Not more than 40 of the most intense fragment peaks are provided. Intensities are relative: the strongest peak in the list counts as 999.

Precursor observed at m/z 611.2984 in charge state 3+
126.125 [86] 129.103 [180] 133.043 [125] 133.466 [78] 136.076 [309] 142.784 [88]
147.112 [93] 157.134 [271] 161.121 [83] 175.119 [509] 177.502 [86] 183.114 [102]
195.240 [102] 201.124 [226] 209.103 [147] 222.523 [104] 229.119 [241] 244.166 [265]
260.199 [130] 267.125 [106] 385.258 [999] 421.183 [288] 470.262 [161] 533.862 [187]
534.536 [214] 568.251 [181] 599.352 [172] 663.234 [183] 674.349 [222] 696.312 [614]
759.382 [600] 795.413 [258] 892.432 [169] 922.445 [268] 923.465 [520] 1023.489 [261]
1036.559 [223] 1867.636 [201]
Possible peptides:
- HAPDFQITYC(+57.02)VDPLR, 99%
PTMs: carbamidomethylation on C10
Calculated monoisotopic mass: 1830.8723 Da
Precursor error: +0.6 ppm
Matched intensity: 51%
Bonds covered: 10 of 14
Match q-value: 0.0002
Precursor neutral mass: 1830.873 Da
Order taken from the database: H1-A2, P3-D4, V11-D12, P13-L14
Explained peaks:
385.258	y3
696.312	b6
759.382	y6
175.119	y1
136.076	Imm-Y
421.183	b4
922.445	y7
1023.489	y8
568.251	b5
599.352	y5
892.432	b8-H2O
209.103	b2
133.043	Imm-C(cam)

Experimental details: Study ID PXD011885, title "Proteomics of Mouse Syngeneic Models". Origin (species): Mus musculus. Sample details: strain: F9; tumor type: teratocarcinoma; extract: membrane-enriched fraction. Digestion: trypsin. Instrument and fragmentation method: Q Exactive, HCD.